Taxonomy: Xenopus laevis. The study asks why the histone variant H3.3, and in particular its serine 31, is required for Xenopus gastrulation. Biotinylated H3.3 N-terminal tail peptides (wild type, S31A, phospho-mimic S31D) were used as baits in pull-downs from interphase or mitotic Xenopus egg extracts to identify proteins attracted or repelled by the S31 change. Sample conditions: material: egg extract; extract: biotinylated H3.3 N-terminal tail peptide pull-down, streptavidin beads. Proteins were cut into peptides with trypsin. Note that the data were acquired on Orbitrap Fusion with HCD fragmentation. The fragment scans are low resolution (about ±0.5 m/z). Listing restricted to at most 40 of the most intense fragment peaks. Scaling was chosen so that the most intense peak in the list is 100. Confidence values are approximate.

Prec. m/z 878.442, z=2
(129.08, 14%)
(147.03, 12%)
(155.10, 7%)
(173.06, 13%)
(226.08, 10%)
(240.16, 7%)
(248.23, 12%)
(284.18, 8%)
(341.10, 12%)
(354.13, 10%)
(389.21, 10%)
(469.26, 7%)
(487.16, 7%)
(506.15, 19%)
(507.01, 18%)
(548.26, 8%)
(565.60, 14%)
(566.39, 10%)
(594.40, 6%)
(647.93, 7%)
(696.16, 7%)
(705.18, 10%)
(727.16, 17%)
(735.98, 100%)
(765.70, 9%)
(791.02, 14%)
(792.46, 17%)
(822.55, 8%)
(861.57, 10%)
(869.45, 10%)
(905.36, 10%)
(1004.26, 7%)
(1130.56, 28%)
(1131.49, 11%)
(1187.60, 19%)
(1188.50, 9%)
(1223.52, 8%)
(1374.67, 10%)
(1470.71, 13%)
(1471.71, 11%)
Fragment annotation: 147.03 y1 +K; 248.23 y2 +T; 548.26 y5 +AND; 1130.56 y11; 1187.60 y12 +G; 594.40 y12++; 1470.71 y15 +PGE; 735.98 y15++; 173.06 b2 +TA; 129.08 y1-H2O; 155.10 b2-H2O; 792.46 y16++ or a9; 869.45 parent-H2O++; 1131.49 y11 M+1; 1188.50 y12 M+1; 1471.71 y15 M+1
Ranked matches:
1. TAIPGEGPPSTSLANDTK (0.90)
Modifications: none
Calculated monoisotopic mass: 1754.8687 Da
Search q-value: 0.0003
Source protein: Protein PRRC2B-like isoform X1 (LOC108698868, A0A8J1LH59)
Protein's organism: Xenopus laevis
Measured neutral mass: 1754.869 Da
Order not shown by the fragments: T1-A2, P4-E6, P8-L13, A14-D16